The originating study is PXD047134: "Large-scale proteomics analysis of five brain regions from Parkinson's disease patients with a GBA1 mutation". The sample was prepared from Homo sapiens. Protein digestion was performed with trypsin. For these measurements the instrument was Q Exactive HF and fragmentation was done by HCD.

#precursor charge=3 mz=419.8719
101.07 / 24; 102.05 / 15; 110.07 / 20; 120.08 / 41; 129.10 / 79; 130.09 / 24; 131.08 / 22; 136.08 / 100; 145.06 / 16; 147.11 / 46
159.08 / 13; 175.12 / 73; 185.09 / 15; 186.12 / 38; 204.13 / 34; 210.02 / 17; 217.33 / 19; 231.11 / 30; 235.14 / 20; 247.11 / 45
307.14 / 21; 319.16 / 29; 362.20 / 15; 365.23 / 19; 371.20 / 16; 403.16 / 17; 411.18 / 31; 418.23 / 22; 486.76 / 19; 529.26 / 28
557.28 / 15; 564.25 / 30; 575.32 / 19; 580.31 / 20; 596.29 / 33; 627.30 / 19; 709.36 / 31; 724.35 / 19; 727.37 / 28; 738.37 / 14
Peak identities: 175.12 y1+, 557.28 y5+, 101.07 a1+, 110.07 immonium H
Proposed peptides:
1. QTPLTC(cam)SGHTR (outside chance)
2. PSWITTM(ox)YGGK with an M+1 precursor (outside chance)
Different peptides fit this precursor.
Observed mass: 1256.594 Da